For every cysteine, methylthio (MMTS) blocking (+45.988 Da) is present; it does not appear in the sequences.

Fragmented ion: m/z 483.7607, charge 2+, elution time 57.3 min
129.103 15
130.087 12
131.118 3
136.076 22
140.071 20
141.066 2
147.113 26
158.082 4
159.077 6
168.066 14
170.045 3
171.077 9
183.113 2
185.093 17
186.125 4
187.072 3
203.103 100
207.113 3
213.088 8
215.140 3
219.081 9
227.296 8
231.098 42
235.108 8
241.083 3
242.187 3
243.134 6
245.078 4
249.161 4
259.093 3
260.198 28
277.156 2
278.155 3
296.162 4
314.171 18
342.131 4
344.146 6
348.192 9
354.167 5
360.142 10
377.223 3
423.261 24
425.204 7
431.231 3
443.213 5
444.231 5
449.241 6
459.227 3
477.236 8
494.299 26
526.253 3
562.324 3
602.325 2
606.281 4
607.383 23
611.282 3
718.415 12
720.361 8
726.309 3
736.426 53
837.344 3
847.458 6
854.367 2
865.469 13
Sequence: TEELSFIK
How sure: 70%
Also possible: other, 30%
Ion assignments: y1-H2O (129.103) | y1-NH3 (130.087) | y1 (147.113) | a2 (203.103) | int(SF-CO) (207.113) | b2-H2O (213.088) | int(EL-CO) (215.140) | b2 (231.098) | int(SF) (235.108) | int(EE-H2O) (241.083) | y2-H2O (242.187) | int(EL) (243.134) | int(EE) (259.093) | y2 (260.198) | b3-H2O (342.131) | int(LSF) (348.192) | b3 (360.142) | int(ELSF) (477.236) | y4 (494.299) | y5 (607.383) | y6-H2O (718.415) | y6 (736.426) | y7-H2O (847.458) | y7 (865.469)

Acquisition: The biological material was derived from Arabidopsis thaliana. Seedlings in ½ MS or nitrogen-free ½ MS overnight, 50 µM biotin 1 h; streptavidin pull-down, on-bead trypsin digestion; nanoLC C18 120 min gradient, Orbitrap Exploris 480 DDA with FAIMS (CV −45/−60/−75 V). The sample: strain: Col-0; material: seedlings, 7-day-old; extract: streptavidin pull-down of biotinylated proteins, on-bead trypsin digest. Digestion was done with trypsin. MS/MS on Orbitrap Exploris 480, fragmentation by HCD.